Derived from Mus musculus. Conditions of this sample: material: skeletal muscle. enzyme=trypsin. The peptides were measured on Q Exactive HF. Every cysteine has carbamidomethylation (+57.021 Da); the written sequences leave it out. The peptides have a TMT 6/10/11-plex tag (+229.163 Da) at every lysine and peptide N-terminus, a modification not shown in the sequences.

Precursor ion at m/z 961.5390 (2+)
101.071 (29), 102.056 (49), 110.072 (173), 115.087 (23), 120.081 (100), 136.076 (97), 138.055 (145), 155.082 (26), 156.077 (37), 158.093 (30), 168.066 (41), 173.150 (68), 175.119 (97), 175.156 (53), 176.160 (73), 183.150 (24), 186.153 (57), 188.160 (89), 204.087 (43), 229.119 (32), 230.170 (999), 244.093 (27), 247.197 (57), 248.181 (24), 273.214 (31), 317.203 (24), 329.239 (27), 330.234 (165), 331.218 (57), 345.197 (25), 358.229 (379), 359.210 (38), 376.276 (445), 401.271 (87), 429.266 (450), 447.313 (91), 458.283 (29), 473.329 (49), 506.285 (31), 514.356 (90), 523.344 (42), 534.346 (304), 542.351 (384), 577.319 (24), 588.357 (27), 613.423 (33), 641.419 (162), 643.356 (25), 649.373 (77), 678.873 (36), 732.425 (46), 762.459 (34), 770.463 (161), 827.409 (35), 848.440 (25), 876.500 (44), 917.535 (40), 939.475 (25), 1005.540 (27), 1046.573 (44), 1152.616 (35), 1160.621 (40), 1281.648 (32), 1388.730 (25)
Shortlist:
* QALVEFENIDSAK 99%
Chemical formula: C80[13C]8H142N18[15N]2O27
Theoretical neutral mass: 1921.0562 Da
Intensity explained: 71%
Protein match: Heterogeneous nuclear ribonucleoprotein L-like (Hnrnpll, Q921F4)
Position in protein: 162-174
Taxon: Mus musculus
Observed mass: 1921.063 Da
Labelled peaks: Imm-Q 101.071, Imm-E 102.056, Imm-F 120.081, VE internal 229.119, intact tag 230.170, EN internal 244.093, a1 330.234, b1 358.229, y1 376.276, a2 401.271, b2 429.266, y2 447.313, a3 514.356, y3 534.346, b3 542.351, a4 613.423, b4 641.419, y4 649.373, y5 762.459, b5 770.463, y6 876.500, b6 917.535, y7 1005.540, b7 1046.573, y8 1152.616, b8 1160.621, y9 1281.648, b10 1388.730